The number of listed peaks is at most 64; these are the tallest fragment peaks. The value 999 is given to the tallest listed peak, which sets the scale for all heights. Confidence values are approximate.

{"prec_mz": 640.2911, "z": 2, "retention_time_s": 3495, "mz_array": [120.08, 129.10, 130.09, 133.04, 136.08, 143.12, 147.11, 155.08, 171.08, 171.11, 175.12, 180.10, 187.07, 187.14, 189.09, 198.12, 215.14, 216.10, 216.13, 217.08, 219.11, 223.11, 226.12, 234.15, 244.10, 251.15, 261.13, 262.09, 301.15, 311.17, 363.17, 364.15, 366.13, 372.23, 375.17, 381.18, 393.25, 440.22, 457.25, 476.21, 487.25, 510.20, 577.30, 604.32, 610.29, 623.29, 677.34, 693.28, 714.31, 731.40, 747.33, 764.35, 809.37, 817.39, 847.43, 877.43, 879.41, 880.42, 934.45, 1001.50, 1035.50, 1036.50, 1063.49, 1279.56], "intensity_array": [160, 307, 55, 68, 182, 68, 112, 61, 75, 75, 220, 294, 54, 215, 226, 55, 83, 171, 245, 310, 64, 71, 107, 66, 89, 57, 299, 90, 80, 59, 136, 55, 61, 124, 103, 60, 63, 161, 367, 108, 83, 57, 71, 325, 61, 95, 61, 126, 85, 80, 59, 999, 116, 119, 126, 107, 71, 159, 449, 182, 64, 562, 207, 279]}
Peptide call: SEEGIC(+57.02)FPANR
Est. probability: 0.99
Other contenders: -
Mods: carbamidomethylation on C6; Molecular formula: C53H82N16O19S; Monoisotopic mass: 1278.5663 Da; Precursor mass error: +1.1 ppm; Share of listed intensity explained: 37%; Protein match: Uncharacterized protein (g.20731, A0A1B6F8G4); Neutral mass: 1278.568 Da; Stretches of unproven order: S1-E2, P8-N10
Ion assignments:
764.35,y6
934.45,y8
457.25,y4
604.32,y5
217.08,b2
189.09,a2
175.12,y1
1063.49,y9
440.22,y4-NH3
120.08,Imm-F
877.43,y7
133.04,Imm-C(cam)

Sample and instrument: Recorded for this sample: organism: Cuerna striata; material: spermatostyles (pooled from several males); extract: SDS-PAGE gel slice, in-gel tryptic digest; fraction: gel slice 3. The sample was digested using trypsin. The instrument was Orbitrap Fusion Lumos.